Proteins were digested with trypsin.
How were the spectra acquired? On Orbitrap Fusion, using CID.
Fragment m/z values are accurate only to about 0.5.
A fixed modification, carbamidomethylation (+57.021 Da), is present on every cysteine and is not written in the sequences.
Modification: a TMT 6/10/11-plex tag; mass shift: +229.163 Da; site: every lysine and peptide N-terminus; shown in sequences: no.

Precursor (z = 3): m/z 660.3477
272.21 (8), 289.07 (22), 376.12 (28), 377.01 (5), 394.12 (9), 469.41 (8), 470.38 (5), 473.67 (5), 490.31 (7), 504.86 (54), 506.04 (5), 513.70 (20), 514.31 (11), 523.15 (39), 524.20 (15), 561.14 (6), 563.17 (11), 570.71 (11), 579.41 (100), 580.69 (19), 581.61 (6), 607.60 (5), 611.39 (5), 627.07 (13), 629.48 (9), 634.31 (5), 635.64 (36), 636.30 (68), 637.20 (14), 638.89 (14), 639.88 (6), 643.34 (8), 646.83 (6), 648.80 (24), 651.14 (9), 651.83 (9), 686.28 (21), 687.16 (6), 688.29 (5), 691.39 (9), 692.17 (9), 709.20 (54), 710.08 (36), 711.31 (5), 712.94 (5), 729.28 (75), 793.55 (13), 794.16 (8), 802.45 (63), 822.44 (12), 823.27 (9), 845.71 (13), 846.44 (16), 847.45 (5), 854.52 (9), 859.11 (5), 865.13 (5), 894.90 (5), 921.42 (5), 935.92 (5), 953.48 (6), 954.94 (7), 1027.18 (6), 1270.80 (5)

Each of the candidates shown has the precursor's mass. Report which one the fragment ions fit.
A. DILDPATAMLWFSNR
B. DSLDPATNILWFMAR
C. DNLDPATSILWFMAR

The answer is A. Count of matched b and y ions: 11 for A, 5 for B and 7 for C.

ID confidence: 99%
Explained peaks: 579.41 b9++; 729.28 b11++; 636.30 b10++; 802.45 b12++; 504.86 b8-H2O++; 709.20 y5; 523.15 y4; 376.12 y3; 289.07 y2; 686.28 b4; 513.70 b8++; 524.20 y4 isotope; 793.55 b12-H2O++; 845.71 b13++; 822.44 y6; 563.17 y9++; 570.71 b9-H2O++ or b9-NH3++; 854.52 b6; 953.48 y7; 687.16 b4 isotope; 377.01 y3 isotope